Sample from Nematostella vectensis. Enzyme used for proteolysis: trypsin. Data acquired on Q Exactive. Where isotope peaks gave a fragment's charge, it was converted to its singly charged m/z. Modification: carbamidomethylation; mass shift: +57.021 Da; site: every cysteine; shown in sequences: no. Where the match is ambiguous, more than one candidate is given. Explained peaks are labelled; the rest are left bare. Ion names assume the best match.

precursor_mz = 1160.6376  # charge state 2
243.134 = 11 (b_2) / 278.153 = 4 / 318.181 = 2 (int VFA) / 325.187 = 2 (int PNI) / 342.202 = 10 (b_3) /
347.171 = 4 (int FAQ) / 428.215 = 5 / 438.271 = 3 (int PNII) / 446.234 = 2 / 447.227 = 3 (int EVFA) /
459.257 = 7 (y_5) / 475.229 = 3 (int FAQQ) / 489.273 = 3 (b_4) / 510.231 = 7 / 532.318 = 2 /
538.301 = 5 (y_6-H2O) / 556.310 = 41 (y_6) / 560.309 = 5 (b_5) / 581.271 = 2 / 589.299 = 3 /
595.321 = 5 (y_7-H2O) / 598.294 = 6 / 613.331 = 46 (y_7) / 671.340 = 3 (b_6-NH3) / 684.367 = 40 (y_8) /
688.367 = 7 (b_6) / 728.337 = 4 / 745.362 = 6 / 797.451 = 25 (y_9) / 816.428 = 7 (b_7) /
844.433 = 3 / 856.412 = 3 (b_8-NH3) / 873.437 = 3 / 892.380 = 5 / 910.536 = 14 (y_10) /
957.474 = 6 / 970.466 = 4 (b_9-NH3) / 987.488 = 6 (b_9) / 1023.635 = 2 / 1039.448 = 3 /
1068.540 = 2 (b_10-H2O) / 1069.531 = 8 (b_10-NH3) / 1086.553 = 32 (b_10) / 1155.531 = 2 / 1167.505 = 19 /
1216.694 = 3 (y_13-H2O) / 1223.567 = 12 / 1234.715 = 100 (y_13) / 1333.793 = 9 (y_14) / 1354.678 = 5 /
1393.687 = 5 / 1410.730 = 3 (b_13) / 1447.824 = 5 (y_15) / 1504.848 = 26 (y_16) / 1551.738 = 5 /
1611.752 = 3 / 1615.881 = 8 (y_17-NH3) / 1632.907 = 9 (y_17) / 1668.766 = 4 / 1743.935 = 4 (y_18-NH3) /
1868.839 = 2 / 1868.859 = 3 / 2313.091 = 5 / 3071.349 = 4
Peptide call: LEVFAQQGNVPNIIIAGPPGTGK (near certain)
Modifications: none
Formula: C105H170N28O31
Error: +0.8 ppm
Share of listed intensity explained: 78%
Backbone bonds with an ion: 15 of 22